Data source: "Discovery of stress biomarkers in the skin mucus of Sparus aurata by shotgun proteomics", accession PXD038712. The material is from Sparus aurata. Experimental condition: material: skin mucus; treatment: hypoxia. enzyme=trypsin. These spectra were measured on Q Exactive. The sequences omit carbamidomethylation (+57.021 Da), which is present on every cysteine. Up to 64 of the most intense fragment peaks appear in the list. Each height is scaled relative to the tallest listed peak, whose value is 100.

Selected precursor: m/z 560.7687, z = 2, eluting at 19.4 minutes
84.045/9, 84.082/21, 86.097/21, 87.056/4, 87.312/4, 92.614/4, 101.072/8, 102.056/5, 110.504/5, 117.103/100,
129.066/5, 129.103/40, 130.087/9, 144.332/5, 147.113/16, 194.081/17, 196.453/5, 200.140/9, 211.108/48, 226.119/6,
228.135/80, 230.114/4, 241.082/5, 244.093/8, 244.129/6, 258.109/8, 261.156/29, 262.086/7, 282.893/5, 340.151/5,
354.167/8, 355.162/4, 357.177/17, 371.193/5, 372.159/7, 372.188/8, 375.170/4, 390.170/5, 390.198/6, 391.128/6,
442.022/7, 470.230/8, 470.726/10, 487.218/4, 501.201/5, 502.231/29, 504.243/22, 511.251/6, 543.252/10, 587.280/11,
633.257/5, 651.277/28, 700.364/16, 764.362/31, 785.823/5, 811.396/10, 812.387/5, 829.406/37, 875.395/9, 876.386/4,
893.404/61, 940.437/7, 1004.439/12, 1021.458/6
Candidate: VQELM(ox)NENK - 0.99
Modified residues: oxidation on M5
Formula: C45H77N13O18S
Theoretical neutral mass: 1119.5230 Da
Precursor error: -0.2 ppm
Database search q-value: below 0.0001
Order taken from the database: none
Peak labels:
m/z 228.14: b2+
m/z 893.40: y7+
m/z 211.11: b2-NH3+
m/z 129.10: y1-H2O+
m/z 829.41: y7-CH4SO+
m/z 764.36: y6+
m/z 502.23: y8-H2O++
m/z 261.16: y2+
m/z 651.28: y5+
m/z 504.24: y4+
m/z 86.10: Imm-L/I
m/z 84.08: Imm-K-NH3
m/z 357.18: b3+
m/z 147.11: y1+
m/z 700.36: y6-CH4SO+
m/z 1004.44: y8-NH3+
m/z 587.28: y5-CH4SO+
m/z 200.14: a2+
m/z 875.40: y7-H2O+
m/z 84.05: Imm-E-H2O
m/z 130.09: y1-NH3+
m/z 258.11: QE internal
m/z 244.09: NE internal
m/z 372.19: y3-H2O+
m/z 101.07: Imm-Q
m/z 372.16: ELM(ox)-H2O internal
m/z 262.09: M(ox)N internal
m/z 244.13: y2-NH3+
m/z 390.20: y3+
m/z 391.13: M(ox)NE internal
m/z 1021.46: y8+
m/z 102.06: Imm-E
m/z 371.19: QEL internal
m/z 340.15: b3-NH3+
m/z 390.17: ELM(ox) internal
m/z 87.06: Imm-N
m/z 876.39: y7-NH3+
m/z 487.22: y4-NH3+
m/z 230.11: QE-CO internal
m/z 375.17: LM(ox)N internal